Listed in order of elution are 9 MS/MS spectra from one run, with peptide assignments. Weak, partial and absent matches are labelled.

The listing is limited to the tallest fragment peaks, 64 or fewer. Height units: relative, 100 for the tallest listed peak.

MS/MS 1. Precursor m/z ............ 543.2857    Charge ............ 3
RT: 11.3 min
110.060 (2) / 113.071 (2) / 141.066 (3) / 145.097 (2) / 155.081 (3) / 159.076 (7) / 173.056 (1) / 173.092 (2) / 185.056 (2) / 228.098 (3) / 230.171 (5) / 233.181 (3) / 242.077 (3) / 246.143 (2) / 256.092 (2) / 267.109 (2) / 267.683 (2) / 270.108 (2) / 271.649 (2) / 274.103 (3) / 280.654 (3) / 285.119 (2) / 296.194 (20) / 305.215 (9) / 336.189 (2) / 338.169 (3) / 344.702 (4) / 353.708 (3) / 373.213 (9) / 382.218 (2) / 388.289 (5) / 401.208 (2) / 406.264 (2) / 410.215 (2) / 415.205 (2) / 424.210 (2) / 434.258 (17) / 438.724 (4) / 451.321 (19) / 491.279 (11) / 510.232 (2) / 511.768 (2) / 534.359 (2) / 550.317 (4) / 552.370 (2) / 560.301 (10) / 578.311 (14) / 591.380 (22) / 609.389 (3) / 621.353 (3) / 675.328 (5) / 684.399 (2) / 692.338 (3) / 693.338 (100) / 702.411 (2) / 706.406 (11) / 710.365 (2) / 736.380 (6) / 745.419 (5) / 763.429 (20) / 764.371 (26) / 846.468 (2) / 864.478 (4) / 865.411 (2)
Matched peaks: no assignments
First choice: unassigned
Precursor neutral mass: 1626.835 Da

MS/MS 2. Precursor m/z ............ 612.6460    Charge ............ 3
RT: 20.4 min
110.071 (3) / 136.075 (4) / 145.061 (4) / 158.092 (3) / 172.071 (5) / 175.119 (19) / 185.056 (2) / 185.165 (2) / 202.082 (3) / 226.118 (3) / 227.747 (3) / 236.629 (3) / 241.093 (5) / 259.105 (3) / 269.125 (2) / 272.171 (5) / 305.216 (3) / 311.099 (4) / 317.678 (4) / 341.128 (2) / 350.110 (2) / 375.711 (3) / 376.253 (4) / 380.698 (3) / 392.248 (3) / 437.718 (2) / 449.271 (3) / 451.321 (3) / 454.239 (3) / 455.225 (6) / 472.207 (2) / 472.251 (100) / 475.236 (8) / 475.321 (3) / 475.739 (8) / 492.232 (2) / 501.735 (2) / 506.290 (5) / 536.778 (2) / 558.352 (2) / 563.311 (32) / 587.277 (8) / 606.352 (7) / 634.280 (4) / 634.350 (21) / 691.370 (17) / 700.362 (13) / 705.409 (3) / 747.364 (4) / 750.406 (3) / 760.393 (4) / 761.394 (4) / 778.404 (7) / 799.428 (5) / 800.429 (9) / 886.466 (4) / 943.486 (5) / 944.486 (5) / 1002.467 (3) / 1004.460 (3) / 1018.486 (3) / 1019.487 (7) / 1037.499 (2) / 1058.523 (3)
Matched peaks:
y1 175.119
y4 472.251
y4(2+) 236.629
y5 587.277
y6 700.362
y7 799.428
y8 886.466
y9 943.486
b1 392.248
b2 449.271
b3 506.290
b4 563.311
b5 634.350
b6 691.370
b7 778.404
y1-NH3 158.092
y4-H2O 454.239
y4-NH3 455.225
b7-H2O 760.393
b10-H2O 1018.486
a5 606.352
a7 750.406
int(GS) 145.061
int(NG) 172.071
int(SN) 202.082
int(GSN-H2O) 241.093
int(GSN) 259.105
cleaved tag 305.216
b7-H2O+i 761.394
y7+i 800.429
y9+i 944.486
b10-H2O+i 1019.487
First choice: [+304.2071]-SGGGAGSNGSVLDPAER isolated at M+1 [confident, 99%]
Elemental formula: C68[13C]7H124N22[15N]2O29; Intensity explained: 75%; Precursor neutral mass: 1834.916 Da (M+1 peak)

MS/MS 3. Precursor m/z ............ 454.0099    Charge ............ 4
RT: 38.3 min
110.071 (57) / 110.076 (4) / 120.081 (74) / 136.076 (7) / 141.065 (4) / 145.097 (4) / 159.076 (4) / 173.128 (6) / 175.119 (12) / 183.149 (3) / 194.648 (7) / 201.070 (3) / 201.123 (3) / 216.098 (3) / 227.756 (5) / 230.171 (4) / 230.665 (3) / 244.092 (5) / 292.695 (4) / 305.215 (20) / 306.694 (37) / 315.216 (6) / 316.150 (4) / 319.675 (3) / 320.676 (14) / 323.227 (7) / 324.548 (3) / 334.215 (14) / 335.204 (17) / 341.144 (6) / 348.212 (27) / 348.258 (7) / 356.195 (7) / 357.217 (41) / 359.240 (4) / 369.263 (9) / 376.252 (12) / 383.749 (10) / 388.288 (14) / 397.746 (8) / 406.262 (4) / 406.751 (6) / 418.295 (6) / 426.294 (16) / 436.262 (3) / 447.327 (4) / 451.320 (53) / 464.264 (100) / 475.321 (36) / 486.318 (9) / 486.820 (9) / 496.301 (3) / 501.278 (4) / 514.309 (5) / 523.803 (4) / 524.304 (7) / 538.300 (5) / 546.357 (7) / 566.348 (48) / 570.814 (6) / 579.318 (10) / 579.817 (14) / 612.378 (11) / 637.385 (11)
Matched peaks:
y1 451.320
y2 566.348
y3 637.385
b1 376.252
b2 475.321
b3 612.378
b3(2+) 306.694
b4(2+) 357.217
b5(2+) 406.751
b6(2+) 464.264
b4-H2O(2+) 348.212
b5-H2O(2+) 397.746
b8-H2O(2+) 579.318
a1 348.258
a2 447.327
int(TV-CO) 173.128
int(TV) 201.123
int(TVD) 316.150
immonium H 110.071
immonium F 120.081
cleaved tag 305.215
b8-H2O(2+)+i 579.817
First choice: [+304.2071]-AVHTVDFTADK[+304.2071] isolated at M+1 [confident, 99%]
Elemental formula: C69[13C]14H132N16[15N]4O24; Intensity explained: 68%; Source protein: U3 small nucleolar RNA-associated protein 15 homolog (UTP15, Q8TED0); Precursor neutral mass: 1812.010 Da (M+1 peak)

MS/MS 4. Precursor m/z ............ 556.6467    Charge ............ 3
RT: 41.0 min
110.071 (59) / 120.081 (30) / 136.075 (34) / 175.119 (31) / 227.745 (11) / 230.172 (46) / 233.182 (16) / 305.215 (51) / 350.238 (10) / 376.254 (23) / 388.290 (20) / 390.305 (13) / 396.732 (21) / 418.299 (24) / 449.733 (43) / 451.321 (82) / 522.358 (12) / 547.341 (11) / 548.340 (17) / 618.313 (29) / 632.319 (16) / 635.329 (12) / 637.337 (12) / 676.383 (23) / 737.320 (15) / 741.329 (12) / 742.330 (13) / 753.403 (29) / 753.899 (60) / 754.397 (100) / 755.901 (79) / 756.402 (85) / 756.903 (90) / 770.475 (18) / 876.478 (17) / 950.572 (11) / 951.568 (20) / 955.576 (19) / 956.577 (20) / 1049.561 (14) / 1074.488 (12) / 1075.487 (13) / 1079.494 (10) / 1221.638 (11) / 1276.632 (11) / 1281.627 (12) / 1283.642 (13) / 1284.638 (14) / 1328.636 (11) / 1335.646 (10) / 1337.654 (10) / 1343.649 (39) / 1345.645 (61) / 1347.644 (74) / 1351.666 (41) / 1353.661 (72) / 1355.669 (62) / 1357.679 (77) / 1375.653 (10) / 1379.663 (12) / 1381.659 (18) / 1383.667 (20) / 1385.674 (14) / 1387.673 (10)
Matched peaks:
y1 451.321
y2 522.358
y4 770.475
y7 1049.561
y9 1221.638
b1 376.254
b3 548.340
immonium F 120.081
cleaved tag 305.215
First choice: [+304.2071]-AATAAADFTAK[+304.2071] with a sodium ion in place of a proton (+21.982 Da) (unlocalised) [possible, 40%]
Precursor neutral mass: 1666.918 Da

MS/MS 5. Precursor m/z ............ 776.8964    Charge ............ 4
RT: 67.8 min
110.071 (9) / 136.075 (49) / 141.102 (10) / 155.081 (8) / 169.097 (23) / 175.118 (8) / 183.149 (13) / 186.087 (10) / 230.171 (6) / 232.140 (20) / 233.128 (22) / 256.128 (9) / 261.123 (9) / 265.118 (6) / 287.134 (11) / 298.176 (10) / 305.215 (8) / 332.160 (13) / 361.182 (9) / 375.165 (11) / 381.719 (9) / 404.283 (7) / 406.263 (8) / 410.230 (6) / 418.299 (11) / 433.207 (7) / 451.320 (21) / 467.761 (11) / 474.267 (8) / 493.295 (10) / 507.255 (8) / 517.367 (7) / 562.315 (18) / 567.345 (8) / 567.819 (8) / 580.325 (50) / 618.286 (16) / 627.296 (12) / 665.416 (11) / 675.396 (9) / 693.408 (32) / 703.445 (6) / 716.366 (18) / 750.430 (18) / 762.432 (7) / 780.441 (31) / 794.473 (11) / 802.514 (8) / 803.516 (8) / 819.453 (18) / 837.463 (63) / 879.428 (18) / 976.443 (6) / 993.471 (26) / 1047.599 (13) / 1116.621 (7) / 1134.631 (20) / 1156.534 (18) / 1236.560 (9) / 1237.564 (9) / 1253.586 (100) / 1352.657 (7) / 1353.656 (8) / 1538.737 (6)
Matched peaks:
y1 175.118
y2 232.140
y3 361.182
y4 474.267
y6 716.366
y7 879.428
y8 993.471
y9 1156.534
y10 1253.586
y10(2+) 627.296
y11 1352.657
b1 406.263
b2 493.295
b3 580.325
b4 693.408
b5 780.441
b6 837.463
b8 1047.599
b9 1134.631
y8-NH3 976.443
y10-NH3 1236.560
y10-H2O(2+) 618.286
b3-H2O 562.315
b4-H2O 675.396
b5-H2O 762.432
b6-H2O 819.453
b9-H2O 1116.621
a4 665.416
int(PA-CO) 141.102
int(GP) 155.081
int(PA) 169.097
int(GQ) 186.087
int(PY-CO) 233.128
int(SPA) 256.128
int(PY) 261.123
int(YT) 265.118
int(TGQ) 287.134
int(PLS) 298.176
int(PAY) 332.160
int(PYN) 375.165
int(PAYT) 433.207
immonium Y 136.075
cleaved tag 305.215
y10-NH3+i 1237.564
y11+i 1353.656
First choice: [+304.2071]-TSSISGPLSPAYTGQVPYNYNQLEGR isolated at M+1 [probable, 95%]
Elemental formula: C131[13C]7H212N34[15N]2O45; Intensity explained: 81%; Source protein: Isoform 2 of Spectrin beta chain, non-erythrocytic 1 (SPTBN1, Q01082-3); Precursor neutral mass: 3103.556 Da (M+1 peak)

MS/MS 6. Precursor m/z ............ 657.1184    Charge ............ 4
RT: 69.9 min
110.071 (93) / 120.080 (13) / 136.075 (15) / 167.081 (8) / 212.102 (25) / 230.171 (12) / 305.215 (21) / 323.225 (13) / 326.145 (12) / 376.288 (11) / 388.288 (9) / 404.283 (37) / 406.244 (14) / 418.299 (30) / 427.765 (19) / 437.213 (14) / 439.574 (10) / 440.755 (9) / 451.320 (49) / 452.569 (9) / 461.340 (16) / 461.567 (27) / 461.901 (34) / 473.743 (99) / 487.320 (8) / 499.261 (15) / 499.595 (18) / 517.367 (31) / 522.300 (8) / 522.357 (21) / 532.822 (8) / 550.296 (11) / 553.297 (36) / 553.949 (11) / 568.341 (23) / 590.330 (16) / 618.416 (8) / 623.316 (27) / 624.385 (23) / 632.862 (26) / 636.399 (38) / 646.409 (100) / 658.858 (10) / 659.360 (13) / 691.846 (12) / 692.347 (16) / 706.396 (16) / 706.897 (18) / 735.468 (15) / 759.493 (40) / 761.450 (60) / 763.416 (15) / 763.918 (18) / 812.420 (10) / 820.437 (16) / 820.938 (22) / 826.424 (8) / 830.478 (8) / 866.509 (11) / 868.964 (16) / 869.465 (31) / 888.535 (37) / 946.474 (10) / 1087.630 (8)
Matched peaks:
y1 451.320
y6(2+) 532.822
y7(2+) 568.341
y8(2+) 632.862
y9(2+) 706.396
y10(2+) 763.416
y11(2+) 820.437
y12(2+) 868.964
b1 404.283
b2 517.367
b3 646.409
b4 759.493
b5 888.535
a1 376.288
a3 618.416
int(PNN) 326.145
immonium F 120.080
cleaved tag 305.215
y9(2+)+i 706.897
y10(2+)+i 763.918
y11(2+)+i 820.938
y12(2+)+i 869.465
First choice: [+304.2071]-VLELEPNNFEATNELRK[+304.2071] isolated at M+1 [confident, 98%]
Elemental formula: C104[13C]14H192N26[15N]4O36; Intensity explained: 40%; Source protein: RNA polymerase II-associated protein 3 (RPAP3, Q9H6T3); Precursor neutral mass: 2624.444 Da (M+1 peak)

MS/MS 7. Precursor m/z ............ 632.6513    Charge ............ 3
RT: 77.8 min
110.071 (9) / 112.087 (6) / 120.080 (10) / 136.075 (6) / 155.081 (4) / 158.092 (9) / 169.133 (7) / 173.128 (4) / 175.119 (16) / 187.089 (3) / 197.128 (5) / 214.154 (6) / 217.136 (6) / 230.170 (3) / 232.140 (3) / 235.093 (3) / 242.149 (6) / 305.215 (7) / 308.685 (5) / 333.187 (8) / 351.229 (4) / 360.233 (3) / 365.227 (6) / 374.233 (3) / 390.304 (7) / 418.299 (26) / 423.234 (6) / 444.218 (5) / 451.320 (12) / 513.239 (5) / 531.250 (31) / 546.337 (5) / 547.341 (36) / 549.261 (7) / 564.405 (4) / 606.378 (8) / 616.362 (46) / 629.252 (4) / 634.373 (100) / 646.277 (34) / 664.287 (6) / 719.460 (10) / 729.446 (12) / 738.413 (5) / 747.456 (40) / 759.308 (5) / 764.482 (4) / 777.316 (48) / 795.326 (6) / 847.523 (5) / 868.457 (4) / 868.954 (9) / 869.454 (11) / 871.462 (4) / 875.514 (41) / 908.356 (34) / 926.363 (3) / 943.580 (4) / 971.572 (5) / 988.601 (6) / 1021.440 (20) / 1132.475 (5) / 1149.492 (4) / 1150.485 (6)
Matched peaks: no assignments
First choice: unassigned
Precursor neutral mass: 1894.932 Da

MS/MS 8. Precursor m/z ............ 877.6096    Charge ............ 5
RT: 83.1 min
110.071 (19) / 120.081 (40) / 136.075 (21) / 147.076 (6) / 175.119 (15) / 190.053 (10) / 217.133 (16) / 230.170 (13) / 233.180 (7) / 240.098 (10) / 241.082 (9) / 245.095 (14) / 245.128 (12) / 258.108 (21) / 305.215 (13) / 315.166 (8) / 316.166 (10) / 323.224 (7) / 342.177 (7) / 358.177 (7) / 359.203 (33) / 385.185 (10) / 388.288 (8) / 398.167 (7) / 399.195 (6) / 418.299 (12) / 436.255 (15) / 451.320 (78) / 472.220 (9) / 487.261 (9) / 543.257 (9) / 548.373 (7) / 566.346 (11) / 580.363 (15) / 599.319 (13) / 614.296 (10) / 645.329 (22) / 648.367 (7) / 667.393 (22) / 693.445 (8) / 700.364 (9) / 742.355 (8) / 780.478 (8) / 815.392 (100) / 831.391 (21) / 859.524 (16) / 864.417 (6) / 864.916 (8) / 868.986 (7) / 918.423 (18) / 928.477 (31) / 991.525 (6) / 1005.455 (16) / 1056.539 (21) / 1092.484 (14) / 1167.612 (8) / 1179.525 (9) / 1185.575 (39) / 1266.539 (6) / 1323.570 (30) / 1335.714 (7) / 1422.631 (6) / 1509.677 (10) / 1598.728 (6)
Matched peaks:
y1 175.119
y3 359.203
y4 487.261
y6 645.329
y8 831.391
y9 918.423
y10 1005.455
y11 1092.484
y12 1179.525
y13 1266.539
y14 1323.570
y15 1422.631
y16 1509.677
b1 436.255
b2 599.319
b3 700.364
b4 815.392
b5 928.477
b6 1056.539
b7 1185.575
y2-NH3 245.128
y3-NH3 342.177
int(QE-H2O) 240.098
int(PM[+15.9949]) 245.095
int(QE) 258.108
int(ASVG) 315.166
int(PFA) 316.166
int(PM[+15.9949]L) 358.177
int(NAAQ) 385.185
int(PM[+15.9949]LN) 472.220
int(PM[+15.9949]LNA) 543.257
int(PM[+15.9949]LNAA) 614.296
immonium F 120.081
immonium Y 136.075
cleaved tag 305.215
First choice: [+304.2071]-MYTDIQEPM[+15.9949]LNAAQEQFGGNPFASVGSSSSSGEGTQPSR isolated at M+1 [probable, 90%]
Elemental formula: C178[13C]7H285N49[15N]2O68S2; Intensity explained: 65%; Source protein: Ubiquilin-2 (UBQLN2, Q9UHD9); Precursor neutral mass: 4383.012 Da (M+1 peak)

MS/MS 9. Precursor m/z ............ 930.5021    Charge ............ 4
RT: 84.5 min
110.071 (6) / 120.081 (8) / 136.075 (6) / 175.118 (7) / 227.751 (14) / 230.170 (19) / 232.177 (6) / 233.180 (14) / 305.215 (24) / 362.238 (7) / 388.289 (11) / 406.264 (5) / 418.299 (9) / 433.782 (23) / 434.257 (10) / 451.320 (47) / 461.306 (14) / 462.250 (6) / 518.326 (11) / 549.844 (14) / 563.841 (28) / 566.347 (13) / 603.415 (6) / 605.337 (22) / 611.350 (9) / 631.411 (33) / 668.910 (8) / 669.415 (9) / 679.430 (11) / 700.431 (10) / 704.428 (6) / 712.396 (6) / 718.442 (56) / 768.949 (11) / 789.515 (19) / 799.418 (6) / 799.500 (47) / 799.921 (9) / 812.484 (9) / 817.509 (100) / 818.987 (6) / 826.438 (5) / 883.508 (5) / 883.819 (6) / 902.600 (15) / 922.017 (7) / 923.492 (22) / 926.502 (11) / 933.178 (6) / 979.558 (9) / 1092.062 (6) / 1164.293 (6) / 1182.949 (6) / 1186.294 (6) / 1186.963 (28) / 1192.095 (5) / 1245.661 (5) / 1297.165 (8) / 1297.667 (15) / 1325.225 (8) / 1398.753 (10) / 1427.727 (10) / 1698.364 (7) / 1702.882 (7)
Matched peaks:
y1 451.320
y2 611.350
y3 712.396
y4 826.438
y5 923.492
y5(2+) 462.250
y10(2+) 799.418
y15(2+) 1092.062
y17(2+) 1192.095
y19(2+) 1297.165
b1 434.257
b2(2+) 433.782
b4(2+) 563.841
b6(2+) 668.910
b7(2+) 704.428
b8(2+) 768.949
b17(2+) 1325.225
b17(3+) 883.819
b18(2+) 1398.753
a1 406.264
immonium F 120.081
immonium Y 136.075
cleaved tag 305.215
b6(2+)+i 669.415
y10(2+)+i 799.921
y19(2+)+i 1297.667
First choice: [+304.2071]-EK[+304.2071]PYPIAEVEQ[+0.9840]LDRLEEFPNTC[+57.0215]K[+304.2071] [likely, 80%]
Precursor neutral mass: 3717.979 Da

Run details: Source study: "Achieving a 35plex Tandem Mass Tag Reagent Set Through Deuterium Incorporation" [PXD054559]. The sample under study is from Homo sapiens. Conditions of this sample: material: cells. Peptides were produced with trypsin as the protease. Ions fragmented via HCD.